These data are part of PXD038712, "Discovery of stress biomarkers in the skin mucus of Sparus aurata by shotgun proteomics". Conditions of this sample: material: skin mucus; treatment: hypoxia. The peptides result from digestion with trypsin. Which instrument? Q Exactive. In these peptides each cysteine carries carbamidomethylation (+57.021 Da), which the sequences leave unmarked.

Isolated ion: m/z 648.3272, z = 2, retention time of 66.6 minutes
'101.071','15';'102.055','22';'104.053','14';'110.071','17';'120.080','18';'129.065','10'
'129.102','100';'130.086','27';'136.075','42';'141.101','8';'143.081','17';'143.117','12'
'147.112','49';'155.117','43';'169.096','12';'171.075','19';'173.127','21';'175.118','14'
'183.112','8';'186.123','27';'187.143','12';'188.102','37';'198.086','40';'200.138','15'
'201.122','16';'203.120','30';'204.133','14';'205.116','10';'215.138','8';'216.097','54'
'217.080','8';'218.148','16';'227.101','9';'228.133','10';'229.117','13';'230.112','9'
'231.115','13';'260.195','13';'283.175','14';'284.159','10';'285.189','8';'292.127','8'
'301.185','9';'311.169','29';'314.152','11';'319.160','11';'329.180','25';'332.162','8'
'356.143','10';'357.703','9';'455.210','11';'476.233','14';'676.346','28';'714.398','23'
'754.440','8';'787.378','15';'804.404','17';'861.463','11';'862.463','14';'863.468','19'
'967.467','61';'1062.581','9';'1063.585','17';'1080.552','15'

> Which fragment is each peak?
imm Q 101.071, imm E 102.055, y1-H2O 129.102, y1-NH3 130.086, imm Y 136.075, y1 147.112, a2 188.102, b2-H2O 198.086, y2-H2O 200.138, y2-NH3 201.122, b2 216.097, y2 218.148, a3 301.185, b3-H2O 311.169, b3 329.180, y4 476.233, y6 676.346, y7-NH3 787.378, y7 804.404, y8 967.467, y9 1080.552

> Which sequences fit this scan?
NTIYQSIEEAK, 99%

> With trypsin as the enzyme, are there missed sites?
Missed sites: 0.

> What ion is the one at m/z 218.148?
The peak at m/z 218.148 comes from y2, that is, the last 2 residues (AK), charge 1+.

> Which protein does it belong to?
Rho-associated protein kinase 2 (ROCK2, A0A671WEK3), residues 712 to 722.